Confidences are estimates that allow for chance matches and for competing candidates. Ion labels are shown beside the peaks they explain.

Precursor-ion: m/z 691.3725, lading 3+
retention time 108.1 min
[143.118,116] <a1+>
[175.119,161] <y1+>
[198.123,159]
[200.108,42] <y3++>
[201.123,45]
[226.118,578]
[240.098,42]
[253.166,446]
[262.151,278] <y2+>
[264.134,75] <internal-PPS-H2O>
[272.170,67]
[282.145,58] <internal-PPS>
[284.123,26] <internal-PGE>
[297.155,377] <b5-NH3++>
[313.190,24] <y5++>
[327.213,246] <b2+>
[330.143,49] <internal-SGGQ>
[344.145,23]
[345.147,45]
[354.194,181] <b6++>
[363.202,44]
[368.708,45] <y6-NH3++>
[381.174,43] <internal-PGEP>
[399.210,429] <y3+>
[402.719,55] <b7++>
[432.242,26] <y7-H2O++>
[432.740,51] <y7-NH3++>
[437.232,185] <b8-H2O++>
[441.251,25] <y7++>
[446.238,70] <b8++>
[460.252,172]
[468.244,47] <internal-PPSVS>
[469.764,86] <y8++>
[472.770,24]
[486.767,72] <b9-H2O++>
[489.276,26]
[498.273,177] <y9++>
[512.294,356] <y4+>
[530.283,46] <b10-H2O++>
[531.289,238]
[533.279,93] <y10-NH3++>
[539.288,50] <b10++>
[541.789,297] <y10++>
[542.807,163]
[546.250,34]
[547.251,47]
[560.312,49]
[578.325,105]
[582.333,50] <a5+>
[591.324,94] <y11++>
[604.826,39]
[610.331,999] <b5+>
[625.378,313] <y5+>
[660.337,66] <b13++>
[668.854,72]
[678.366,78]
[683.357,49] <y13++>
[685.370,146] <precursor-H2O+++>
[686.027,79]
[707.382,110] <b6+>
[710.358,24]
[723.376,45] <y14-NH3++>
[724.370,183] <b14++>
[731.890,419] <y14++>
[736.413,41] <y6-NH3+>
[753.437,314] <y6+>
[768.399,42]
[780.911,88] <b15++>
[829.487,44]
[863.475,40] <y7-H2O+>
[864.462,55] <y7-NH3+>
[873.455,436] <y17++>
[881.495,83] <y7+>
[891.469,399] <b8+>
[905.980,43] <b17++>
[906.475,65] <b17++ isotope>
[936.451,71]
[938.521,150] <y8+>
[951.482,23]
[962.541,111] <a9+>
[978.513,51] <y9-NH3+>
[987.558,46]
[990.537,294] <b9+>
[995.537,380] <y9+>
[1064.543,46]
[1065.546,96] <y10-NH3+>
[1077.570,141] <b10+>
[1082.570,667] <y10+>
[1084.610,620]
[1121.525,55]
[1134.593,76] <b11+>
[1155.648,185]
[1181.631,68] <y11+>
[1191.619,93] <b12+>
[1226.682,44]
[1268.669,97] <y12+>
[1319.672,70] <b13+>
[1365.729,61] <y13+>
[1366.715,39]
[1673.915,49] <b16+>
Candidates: {"[+57.0215]-LRPGEPPSVSGGQQLLHSR": "tentative"}
Neutral mass: 2071.096 Da

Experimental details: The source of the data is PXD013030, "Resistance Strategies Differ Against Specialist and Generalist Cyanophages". The sample: organism: Synechococcus; treatment: cyanophage infection. The proteins were cleaved with trypsin. The fragmentation method was HCD, and the measurements were made on Q Exactive.